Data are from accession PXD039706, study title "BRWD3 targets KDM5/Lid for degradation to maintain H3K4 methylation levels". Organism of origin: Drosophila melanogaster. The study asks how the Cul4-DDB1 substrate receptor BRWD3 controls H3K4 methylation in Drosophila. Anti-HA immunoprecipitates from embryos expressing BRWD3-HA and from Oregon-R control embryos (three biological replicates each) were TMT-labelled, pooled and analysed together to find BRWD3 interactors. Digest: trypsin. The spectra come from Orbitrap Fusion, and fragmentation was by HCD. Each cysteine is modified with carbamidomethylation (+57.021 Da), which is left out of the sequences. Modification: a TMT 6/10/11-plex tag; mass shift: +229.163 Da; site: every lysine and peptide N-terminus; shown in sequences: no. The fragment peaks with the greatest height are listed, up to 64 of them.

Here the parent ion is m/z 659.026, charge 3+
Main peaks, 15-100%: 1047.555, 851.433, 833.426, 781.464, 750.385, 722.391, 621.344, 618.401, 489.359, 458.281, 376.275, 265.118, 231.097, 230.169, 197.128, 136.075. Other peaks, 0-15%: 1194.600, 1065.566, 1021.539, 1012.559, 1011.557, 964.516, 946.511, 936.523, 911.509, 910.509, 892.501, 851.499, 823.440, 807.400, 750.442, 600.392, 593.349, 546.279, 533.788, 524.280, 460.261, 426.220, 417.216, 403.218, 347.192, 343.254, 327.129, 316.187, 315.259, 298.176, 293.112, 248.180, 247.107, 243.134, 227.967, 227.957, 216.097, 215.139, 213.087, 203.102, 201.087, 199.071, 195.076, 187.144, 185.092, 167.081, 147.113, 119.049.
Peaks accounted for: 376.275: y1, 489.359: y2, 618.401: y3, 781.464: y4, 910.509: y5, 1011.557: y6, 343.254: b1, 458.281: b2, 621.344: b3, 750.385: b4, 851.433: b5, 964.516: b6, 1065.566: b7, 1194.600: b8, 600.392: y3-H2O, 892.501: y5-H2O, 833.426: b5-H2O, 946.511: b6-H2O, 1047.555: b7-H2O, 315.259: a1, 593.349: a3, 722.391: a4, 823.440: a5, 936.523: a6, 187.144: internal-TI-CO, 197.128: internal-TI-H2O, 203.102: internal-ET-CO, 213.087: internal-ET-H2O, 215.139: internal-TI, 231.097: internal-ET, 243.134: internal-EL, 265.118: internal-YE-CO, 293.112: internal-YE, 298.176: internal-TIT-H2O, 316.187: internal-TIT, 136.075: imm. Y, 230.169: cleaved tag, 911.509: y5 M+1
Ranked matches: {"LDYETITEYELK": "high, 99%"}
Chemical formula: C85[13C]8H145N15[15N]2O29 | Theoretical neutral mass: 1974.0603 Da | Explained intensity: 86% | Bond coverage: 11 of 11 | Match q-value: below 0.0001 | Source protein: DE-cadherin (shg, Q24298) | Position in protein: 584-595 | Species: Drosophila melanogaster